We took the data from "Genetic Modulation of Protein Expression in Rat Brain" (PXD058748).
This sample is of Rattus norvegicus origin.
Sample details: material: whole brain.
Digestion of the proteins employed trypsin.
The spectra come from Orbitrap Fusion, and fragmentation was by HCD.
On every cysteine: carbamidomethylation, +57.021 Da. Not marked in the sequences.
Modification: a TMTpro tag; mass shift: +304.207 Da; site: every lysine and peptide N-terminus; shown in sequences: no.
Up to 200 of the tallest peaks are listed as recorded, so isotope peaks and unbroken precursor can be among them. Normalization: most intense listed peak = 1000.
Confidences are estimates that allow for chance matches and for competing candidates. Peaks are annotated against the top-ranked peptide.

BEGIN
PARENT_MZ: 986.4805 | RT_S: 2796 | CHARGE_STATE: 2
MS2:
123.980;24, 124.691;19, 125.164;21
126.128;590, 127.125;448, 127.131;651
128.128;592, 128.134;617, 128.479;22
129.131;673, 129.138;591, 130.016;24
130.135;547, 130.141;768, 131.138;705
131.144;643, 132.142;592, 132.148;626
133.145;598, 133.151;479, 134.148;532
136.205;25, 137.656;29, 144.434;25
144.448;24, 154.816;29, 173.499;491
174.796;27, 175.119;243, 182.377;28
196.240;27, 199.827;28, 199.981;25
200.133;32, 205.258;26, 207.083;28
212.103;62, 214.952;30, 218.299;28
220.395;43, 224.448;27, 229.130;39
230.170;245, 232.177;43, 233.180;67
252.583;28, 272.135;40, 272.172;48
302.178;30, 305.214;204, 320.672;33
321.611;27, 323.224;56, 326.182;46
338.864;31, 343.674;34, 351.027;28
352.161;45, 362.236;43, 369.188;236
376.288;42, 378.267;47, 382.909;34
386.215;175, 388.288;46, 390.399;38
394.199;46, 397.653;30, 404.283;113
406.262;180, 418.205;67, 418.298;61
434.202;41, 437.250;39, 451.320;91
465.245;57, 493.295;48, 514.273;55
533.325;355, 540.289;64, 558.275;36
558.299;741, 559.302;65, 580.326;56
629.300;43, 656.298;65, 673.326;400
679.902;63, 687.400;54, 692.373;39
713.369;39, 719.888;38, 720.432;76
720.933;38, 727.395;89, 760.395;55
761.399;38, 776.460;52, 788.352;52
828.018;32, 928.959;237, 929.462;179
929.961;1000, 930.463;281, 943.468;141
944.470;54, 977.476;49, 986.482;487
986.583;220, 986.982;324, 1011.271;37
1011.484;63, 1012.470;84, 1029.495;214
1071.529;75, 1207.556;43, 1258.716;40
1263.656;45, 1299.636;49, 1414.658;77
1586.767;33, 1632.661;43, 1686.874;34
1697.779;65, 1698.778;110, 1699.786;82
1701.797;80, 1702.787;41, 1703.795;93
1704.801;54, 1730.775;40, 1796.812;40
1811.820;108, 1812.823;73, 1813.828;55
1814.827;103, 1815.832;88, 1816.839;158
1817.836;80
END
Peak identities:
| m/z | ion |
|---|---|
| 175.119 | y1 |
| 386.215 | y3 |
| 558.299 | y5 |
| 673.326 | y6 |
| 788.352 | y7 |
| 1029.495 | y9 |
| 406.262 | b1 |
| 493.295 | b2 |
| 580.326 | b3 |
| 727.395 | b4 |
| 943.468 | b6 |
| 1071.529 | b7 |
| 1299.636 | b9 |
| 1414.658 | b10 |
| 272.135 | y2-NH3 |
| 369.188 | y3-NH3 |
| 540.289 | y5-H2O |
| 656.298 | y6-NH3 |
| 1011.484 | y9-H2O |
| 1012.470 | y9-NH3 |
| 378.267 | a1 |
| 977.476 | precursor-H2O^2+ |
| 986.482 | precursor^2+ |
| 305.214 | intact tag |
| 126.128 | reporter ion |
| 127.125 | reporter ion |
| 127.131 | reporter ion |
| 128.128 | reporter ion |
| 128.134 | reporter ion |
| 129.131 | reporter ion |
| 129.138 | reporter ion |
| 130.135 | reporter ion |
| 130.141 | reporter ion |
| 131.138 | reporter ion |
| 131.144 | reporter ion |
| 132.142 | reporter ion |
| 132.148 | reporter ion |
| 133.145 | reporter ion |
| 133.151 | reporter ion |
| 134.148 | reporter ion |
| 559.302 | y5 M+1 |
| 944.470 | b6 M+1 |
| 986.982 | precursor^2+ M+1 |
Call: TSSFTDQLDDATPNR
Conf.: very high, 99%
Bond coverage: 11 of 14
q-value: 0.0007
Protein match: Golgin subfamily A member 4 (Golga4, Q5U4E6)